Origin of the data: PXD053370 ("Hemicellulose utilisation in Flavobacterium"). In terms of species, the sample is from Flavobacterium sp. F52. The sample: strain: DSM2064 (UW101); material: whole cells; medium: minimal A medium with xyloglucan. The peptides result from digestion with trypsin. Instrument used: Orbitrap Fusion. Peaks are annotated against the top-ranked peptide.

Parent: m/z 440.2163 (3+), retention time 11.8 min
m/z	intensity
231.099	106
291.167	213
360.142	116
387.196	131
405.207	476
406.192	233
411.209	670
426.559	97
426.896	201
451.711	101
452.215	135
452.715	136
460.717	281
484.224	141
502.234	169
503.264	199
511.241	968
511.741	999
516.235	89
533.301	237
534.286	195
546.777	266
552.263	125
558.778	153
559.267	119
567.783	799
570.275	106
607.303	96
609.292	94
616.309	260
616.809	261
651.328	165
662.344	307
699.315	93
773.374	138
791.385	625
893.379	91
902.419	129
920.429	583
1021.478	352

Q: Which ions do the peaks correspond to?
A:
511.741,y(9)^2+ iso1
511.241,y(9)^2+
567.783,y(10)^2+
411.209,y(11)^3+
791.385,y(7)
920.429,y(8)
405.207,y(4)
1021.478,y(9)
662.344,y(6)
460.717,y(8)^2+
616.809,y(11)^2+ iso1
616.309,y(11)^2+
533.301,y(5)
291.167,y(3)
502.234,y(9)-18^2+
558.778,y(10)-18^2+
773.374,y(7)-18
387.196,y(4)-18
902.419,y(8)-18
559.267,y(10)-17^2+
570.275,int(PLTEE)
451.711,y(8)-18^2+
607.303,y(11)-18^2+
699.315,int(PLTEEE)

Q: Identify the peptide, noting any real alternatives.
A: SPLTEEEKNSGK
Confidence: high, 90%